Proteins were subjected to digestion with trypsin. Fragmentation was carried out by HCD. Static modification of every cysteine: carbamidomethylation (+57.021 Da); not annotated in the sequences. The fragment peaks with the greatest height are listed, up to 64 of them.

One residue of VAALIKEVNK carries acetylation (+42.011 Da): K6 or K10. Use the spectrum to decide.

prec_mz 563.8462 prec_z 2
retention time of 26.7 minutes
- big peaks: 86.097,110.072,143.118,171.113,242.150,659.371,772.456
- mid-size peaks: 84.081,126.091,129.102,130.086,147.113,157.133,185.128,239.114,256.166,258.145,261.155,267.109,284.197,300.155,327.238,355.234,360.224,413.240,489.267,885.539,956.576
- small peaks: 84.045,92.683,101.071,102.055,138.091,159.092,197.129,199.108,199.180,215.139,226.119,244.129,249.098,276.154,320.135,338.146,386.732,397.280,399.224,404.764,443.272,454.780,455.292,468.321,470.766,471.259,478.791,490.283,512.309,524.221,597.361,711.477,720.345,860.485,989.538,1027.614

On the basis of y1 at 147.113, y2 at 261.155 and y4 at 489.267, the site that fits is K6, not K10. The site is K6, and the peptide is written VAALIK[Acetyl]EVNK.

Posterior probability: 90%
Peaks accounted for: 171.113 (b2) | 86.097 (imm L/I) | 242.150 (b3) | 143.118 (a2) | 659.371 (y5) | 772.456 (y6) | 956.576 (y8) | 129.102 (y1-18) | 84.081 (imm K-17) | 147.113 (y1) | 261.155 (y2) | 885.539 (y7) | 126.091 (imm K(ac)-17) | 355.234 (b4) | 130.086 (y1-17) | 157.133 (internal AL-28) | 489.267 (y4) | 327.238 (a4) | 300.155 (internal K[Acetyl]E) | 360.224 (y3) | 284.197 (internal IK[Acetyl]) | 256.166 (internal AAL) | 185.128 (internal AL) | 413.240 (internal IK[Acetyl]E) | 399.224 (internal K[Acetyl]EV) | 386.732 (y6^2) | 1027.614 (y9) | 468.321 (b5) | 443.272 (y7^2) | 102.055 (imm E) | 512.309 (internal IK[Acetyl]EV) | 84.045 (imm E-18) | 244.129 (y2-17) | 478.791 (y8^2) | 471.259 (y4-18) | 397.280 (internal LIK[Acetyl])